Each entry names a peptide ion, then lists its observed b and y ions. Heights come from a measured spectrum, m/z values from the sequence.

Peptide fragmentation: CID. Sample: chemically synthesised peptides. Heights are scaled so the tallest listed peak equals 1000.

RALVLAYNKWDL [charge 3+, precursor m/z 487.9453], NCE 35
mz 247.129 intens 40 <y2>
mz 277.195 intens 30 <b5²⁺>
mz 312.713 intens 120 <b6²⁺>
mz 338.177 intens 20 <y5²⁺>
mz 341.230 intens 20 <b3>
mz 394.245 intens 80 <b7²⁺>
mz 419.708 intens 160 <y6²⁺>
mz 433.208 intens 20 <y3>
mz 440.298 intens 90 <b4>
mz 451.266 intens 40 <b8²⁺>
mz 455.227 intens 110 <y7²⁺>
mz 511.769 intens 30 <y8²⁺>
mz 515.314 intens 30 <b9²⁺>
mz 553.382 intens 130 <b5>
mz 561.303 intens 40 <y4>
mz 608.353 intens 190 <b10²⁺>
mz 624.419 intens 150 <b6>
mz 653.364 intens 10 <y11²⁺>
mz 665.867 intens 1000 <b11²⁺>
mz 675.346 intens 150 <y5>
mz 787.482 intens 10 <b7>
mz 838.409 intens 100 <y6>
mz 909.446 intens 30 <y7>

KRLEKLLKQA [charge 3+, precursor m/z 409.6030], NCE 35
mz 199.647 intens 130 <b3²⁺>
mz 218.114 intens 87 <y2>
mz 286.692 intens 217 <y5²⁺>
mz 328.216 intens 565 <b5²⁺>
mz 346.208 intens 87 <y3>
mz 350.739 intens 261 <y6²⁺>
mz 384.758 intens 304 <b6²⁺>
mz 398.287 intens 1000 <b3>
mz 441.300 intens 217 <b7²⁺>
mz 459.293 intens 304 <y4>
mz 471.803 intens 87 <y8²⁺>
mz 505.348 intens 652 <b8²⁺>
mz 527.330 intens 130 <b4>
mz 549.853 intens 87 <y9²⁺>
mz 569.377 intens 130 <b9²⁺>
mz 572.377 intens 261 <y5>
mz 655.425 intens 87 <b5>

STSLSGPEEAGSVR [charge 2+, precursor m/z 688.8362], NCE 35
mz 274.187 intens 30 <y2>
mz 276.119 intens 30 <b3>
mz 361.219 intens 80 <y3>
mz 389.203 intens 60 <b4>
mz 418.241 intens 160 <y4>
mz 422.712 intens 70 <y8²⁺>
mz 451.222 intens 10 <y9²⁺>
mz 476.235 intens 140 <b5>
mz 489.278 intens 160 <y5>
mz 494.738 intens 70 <y10²⁺>
mz 533.257 intens 70 <b6>
mz 551.280 intens 110 <y11²⁺>
mz 594.796 intens 380 <y12²⁺>
mz 618.321 intens 60 <y6>
mz 645.320 intens 30 <y13²⁺>
mz 747.363 intens 10 <y7>
mz 759.352 intens 20 <b8>
mz 844.416 intens 580 <y8>
mz 888.395 intens 50 <b9>
mz 901.437 intens 1000 <y9>
mz 959.432 intens 60 <b10>
mz 988.469 intens 770 <y10>
mz 1016.453 intens 20 <b11>
mz 1101.553 intens 60 <y11>
mz 1103.485 intens 20 <b12>
mz 1188.585 intens 50 <y12>
mz 1202.554 intens 30 <b13>

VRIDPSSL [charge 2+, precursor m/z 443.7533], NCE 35
mz 132.102 intens 148 <y1>
mz 219.134 intens 481 <y2>
mz 256.177 intens 74 <b2>
mz 369.261 intens 704 <b3>
mz 378.206 intens 370 <b7²⁺>
mz 403.219 intens 407 <y4>
mz 484.288 intens 519 <b4>
mz 581.341 intens 148 <b5>
mz 631.330 intens 74 <y6>
mz 668.373 intens 815 <b6>
mz 755.405 intens 1000 <b7>

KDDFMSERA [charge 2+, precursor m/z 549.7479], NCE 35
mz 231.619 intens 20 <y4²⁺>
mz 244.129 intens 90 <b2>
mz 246.156 intens 80 <y2>
mz 297.139 intens 10 <y5²⁺>
mz 359.156 intens 190 <b3>
mz 370.673 intens 10 <y6²⁺>
mz 375.199 intens 110 <y3>
mz 427.173 intens 20 <b7²⁺>
mz 428.187 intens 40 <y7²⁺>
mz 462.231 intens 390 <y4>
mz 485.700 intens 50 <y8²⁺>
mz 505.224 intens 340 <b8²⁺>
mz 506.225 intens 110 <b4>
mz 593.271 intens 400 <y5>
mz 637.265 intens 310 <b5>
mz 724.297 intens 30 <b6>
mz 740.340 intens 700 <y6>
mz 853.340 intens 60 <b7>
mz 855.367 intens 620 <y7>
mz 970.393 intens 1000 <y8>

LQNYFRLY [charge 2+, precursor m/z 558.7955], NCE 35
mz 182.081 intens 30 <y1>
mz 242.150 intens 240 <b2>
mz 295.165 intens 60 <y2>
mz 356.193 intens 60 <b3>
mz 411.716 intens 80 <b6²⁺>
mz 438.224 intens 10 <y6²⁺>
mz 451.266 intens 130 <y3>
mz 468.259 intens 180 <b7²⁺>
mz 502.253 intens 90 <y7²⁺>
mz 519.256 intens 110 <b4>
mz 598.335 intens 300 <y4>
mz 666.325 intens 40 <b5>
mz 761.398 intens 190 <y5>
mz 822.426 intens 120 <b6>
mz 875.441 intens 1000 <y6>
mz 935.510 intens 120 <b7>
mz 1003.500 intens 20 <y7>

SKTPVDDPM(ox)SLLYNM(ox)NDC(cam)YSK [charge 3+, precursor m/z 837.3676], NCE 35
mz 317.182 intens 50 <b3>
mz 393.658 intens 10 <y6²⁺>
mz 397.208 intens 110 <y3>
mz 414.235 intens 30 <b4>
mz 467.176 intens 60 <y7²⁺>
mz 494.226 intens 40 <b9²⁺>
mz 513.303 intens 70 <b5>
mz 524.197 intens 200 <y8²⁺>
mz 537.742 intens 50 <b10²⁺>
mz 557.239 intens 220 <y4>
mz 594.284 intens 340 <b11²⁺>
mz 605.729 intens 620 <y9²⁺>
mz 628.330 intens 250 <b6>
mz 650.826 intens 690 <b12²⁺>
mz 662.271 intens 290 <y10²⁺>
mz 672.266 intens 190 <y5>
mz 718.813 intens 150 <y11²⁺>
mz 732.358 intens 690 <b13²⁺>
mz 743.357 intens 350 <b7>
mz 762.329 intens 180 <y12²⁺>
mz 786.309 intens 530 <y6>
mz 789.379 intens 330 <b14²⁺>
mz 862.897 intens 240 <b15²⁺>
mz 884.373 intens 520 <y14²⁺>
mz 919.919 intens 150 <b16²⁺>
mz 933.344 intens 430 <y7>
mz 941.886 intens 130 <y15²⁺>
mz 977.432 intens 260 <b17²⁺>
mz 987.445 intens 110 <b9>
mz 999.400 intens 140 <y16²⁺>
mz 1047.387 intens 1000 <y8>
mz 1048.934 intens 320 <y17²⁺>
mz 1057.447 intens 160 <b18²⁺>
mz 1074.477 intens 90 <b10>
mz 1097.460 intens 420 <y18²⁺>
mz 1138.979 intens 410 <b19²⁺>
mz 1147.984 intens 140 <y19²⁺>
mz 1182.495 intens 240 <b20²⁺>
mz 1187.561 intens 230 <b11>
mz 1210.450 intens 990 <y9>
mz 1212.032 intens 280 <y20²⁺>
mz 1300.645 intens 320 <b12>
mz 1323.534 intens 320 <y10>
mz 1436.618 intens 10 <y11>
mz 1463.709 intens 90 <b13>
mz 1523.651 intens 20 <y12>
mz 1577.752 intens 20 <b14>